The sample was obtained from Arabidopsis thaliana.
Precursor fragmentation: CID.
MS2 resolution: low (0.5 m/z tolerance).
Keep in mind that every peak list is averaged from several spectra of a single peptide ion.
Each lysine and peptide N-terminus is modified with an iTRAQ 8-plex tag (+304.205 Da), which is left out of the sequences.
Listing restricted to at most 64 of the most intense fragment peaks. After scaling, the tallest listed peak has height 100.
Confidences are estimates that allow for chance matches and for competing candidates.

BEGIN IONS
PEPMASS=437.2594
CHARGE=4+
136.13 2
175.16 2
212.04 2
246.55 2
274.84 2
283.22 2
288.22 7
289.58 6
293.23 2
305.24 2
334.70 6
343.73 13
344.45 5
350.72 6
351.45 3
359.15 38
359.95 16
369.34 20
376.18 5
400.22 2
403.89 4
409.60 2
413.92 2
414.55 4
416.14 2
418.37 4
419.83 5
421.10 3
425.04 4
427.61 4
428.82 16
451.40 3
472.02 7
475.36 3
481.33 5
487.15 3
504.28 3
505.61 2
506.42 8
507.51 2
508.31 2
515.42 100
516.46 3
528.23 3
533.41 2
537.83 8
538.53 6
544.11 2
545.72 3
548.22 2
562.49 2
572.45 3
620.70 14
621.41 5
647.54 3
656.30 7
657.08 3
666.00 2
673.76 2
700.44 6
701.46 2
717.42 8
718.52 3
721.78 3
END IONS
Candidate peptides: {"KEYPNAFIR": "99%"}
Matched intensity: 48%; From protein: Ribulose bisphosphate carboxylase small subunit 1A, chloroplastic (RBCS-1A, P10795)
Marked peaks: 515.42 (b3²⁺) | 359.15 (y6²⁺) | 369.34 (b1²⁺) | 620.70 (b5²⁺ or y5) | 717.42 (y6) | 506.42 (y4) | 288.22 (y2) | 718.52 (y6+i) | 507.51 (y4+i) | 175.16 (y1)